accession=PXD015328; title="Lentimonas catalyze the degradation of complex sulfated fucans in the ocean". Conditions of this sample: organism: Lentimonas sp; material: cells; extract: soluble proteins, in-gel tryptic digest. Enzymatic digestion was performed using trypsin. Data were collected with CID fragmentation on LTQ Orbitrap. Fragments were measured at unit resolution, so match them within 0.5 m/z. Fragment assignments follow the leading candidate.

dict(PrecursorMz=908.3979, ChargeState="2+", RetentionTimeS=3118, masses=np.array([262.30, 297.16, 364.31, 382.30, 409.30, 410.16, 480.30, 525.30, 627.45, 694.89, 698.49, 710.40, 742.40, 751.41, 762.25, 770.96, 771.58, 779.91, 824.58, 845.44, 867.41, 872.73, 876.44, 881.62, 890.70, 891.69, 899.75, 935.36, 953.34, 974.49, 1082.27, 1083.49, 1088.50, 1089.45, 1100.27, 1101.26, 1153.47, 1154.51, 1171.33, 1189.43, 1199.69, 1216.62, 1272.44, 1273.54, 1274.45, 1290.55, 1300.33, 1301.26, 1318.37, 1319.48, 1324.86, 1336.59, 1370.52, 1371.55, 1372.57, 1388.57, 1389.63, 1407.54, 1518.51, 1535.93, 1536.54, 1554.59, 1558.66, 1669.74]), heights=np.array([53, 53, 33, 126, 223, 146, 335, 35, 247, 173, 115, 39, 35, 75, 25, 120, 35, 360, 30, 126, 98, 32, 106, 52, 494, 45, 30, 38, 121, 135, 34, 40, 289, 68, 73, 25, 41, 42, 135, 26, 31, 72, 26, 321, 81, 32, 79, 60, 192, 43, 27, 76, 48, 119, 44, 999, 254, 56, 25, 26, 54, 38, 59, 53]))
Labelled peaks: 262.30 y2 +DK; 409.30 y3 +F; 480.30 y4 +A; 627.45 y5 +F; 698.49 y6 +A; 845.44 y7 +M[Oxidation]; 974.49 y8 +E; 1088.50 y9 +N; 1216.62 y10 +Q; 1273.54 y11 +G; 1388.57 y12 +N[Deamidated]; 694.89 y12^2; 751.41 y13^2 +I; 1558.66 y14 +G; 779.91 y14^2; 1189.43 b11; 1336.59 b12 +F; 1407.54 b13 +A; 1554.59 b14 +F; 1370.52 y12-18; 1371.55 y12-17; 742.40 y13-18^2; 770.96 y14-18^2; 297.16 b3-18; 525.30 b5-18; 710.40 b7-18; 953.34 b9-18; 1089.45 y9 M+1; 1274.45 y11 M+1; 1372.57 y12-17 M+1
Sequences that fit:
- EQGIN[Deamidated]GQNEM[Oxidation]AFAFDK [98%]
Modifications: deamidation on N5 and oxidation on M10; Calculated mass: 1814.7781 Da; Precursor mass error: +1.7 ppm; Bonds covered: 13 of 15; Measured neutral mass: 1814.781 Da; Order not shown by the fragments: E1-Q2, D15-K16